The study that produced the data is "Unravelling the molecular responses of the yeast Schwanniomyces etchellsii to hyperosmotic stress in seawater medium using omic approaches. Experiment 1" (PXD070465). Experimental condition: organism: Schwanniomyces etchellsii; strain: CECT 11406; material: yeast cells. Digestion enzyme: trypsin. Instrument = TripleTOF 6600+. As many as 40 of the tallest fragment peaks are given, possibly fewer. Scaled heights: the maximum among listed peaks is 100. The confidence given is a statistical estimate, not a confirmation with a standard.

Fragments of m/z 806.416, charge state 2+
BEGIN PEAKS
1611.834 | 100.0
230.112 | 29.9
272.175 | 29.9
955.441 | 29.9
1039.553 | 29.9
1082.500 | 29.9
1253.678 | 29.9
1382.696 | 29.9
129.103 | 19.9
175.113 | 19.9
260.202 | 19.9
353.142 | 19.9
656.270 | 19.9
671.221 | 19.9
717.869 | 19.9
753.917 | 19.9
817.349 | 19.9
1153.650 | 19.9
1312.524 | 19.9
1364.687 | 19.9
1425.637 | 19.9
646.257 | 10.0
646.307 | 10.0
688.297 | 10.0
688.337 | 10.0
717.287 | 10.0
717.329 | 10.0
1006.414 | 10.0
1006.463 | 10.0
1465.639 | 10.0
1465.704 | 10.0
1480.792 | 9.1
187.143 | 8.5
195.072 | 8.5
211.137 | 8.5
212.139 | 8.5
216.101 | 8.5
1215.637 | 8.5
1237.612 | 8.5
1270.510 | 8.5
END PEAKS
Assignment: TQETLDEGVEHILK (very likely, 90%)
Matched intensity: 32%
Fragment matches: 260.202 [y2], 1039.553 [y9], 1253.678 [y11], 1382.696 [y12], 230.112 [b2], 817.349 [b7], 1465.704 [b13], 129.103 [y1-H2O], 1364.687 [y12-H2O], 955.441 [b9-H2O]